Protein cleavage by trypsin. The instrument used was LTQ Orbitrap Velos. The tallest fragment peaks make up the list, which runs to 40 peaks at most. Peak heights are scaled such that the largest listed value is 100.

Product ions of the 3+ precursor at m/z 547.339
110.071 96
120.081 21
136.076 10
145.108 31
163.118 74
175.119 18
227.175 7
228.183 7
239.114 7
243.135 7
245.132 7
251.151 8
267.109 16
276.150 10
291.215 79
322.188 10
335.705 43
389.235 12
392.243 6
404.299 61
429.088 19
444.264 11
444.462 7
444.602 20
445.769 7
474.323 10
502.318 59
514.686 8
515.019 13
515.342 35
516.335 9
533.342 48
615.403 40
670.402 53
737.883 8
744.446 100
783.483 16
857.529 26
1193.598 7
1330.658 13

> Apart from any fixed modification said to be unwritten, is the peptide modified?
Yes, the peptide carries an iTRAQ 4-plex tag on the N-terminus and an iTRAQ 4-plex tag on K11.

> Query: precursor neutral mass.
The calculation (m/z − 1.00728) × 3 returns 1638.995 Da.

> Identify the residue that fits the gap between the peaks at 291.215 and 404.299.
With a residue mass of 113.084, leucine or isoleucine (L/I) matches the gap of 113.084.

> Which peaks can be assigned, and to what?
291.215: y1; 404.299: y2; 533.342: y3; 670.402: y4; 335.705: y4^2+; 783.483: y5; 392.243: y5^2+; 276.150: b1; 389.235: b2; 502.318: b3; 615.403: b4; 744.446: b5; 857.529: b6; 474.323: a3; 227.175: int. LL; 239.114: int. HE-CO; 243.135: int. LE; 251.151: int. LH; 267.109: int. HE; 110.071: Imm-H; 145.108: intact tag

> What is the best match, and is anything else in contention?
{"(+144.10)-MLLLEILHEIK(+144.10)": "confident, 99%"}

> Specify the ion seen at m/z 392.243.
The peak at m/z 392.243 is y5^2+: the last 5 residues (LHEIK), charge 2+.

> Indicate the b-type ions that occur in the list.
b1, b2, b3, b4, b5 and b6.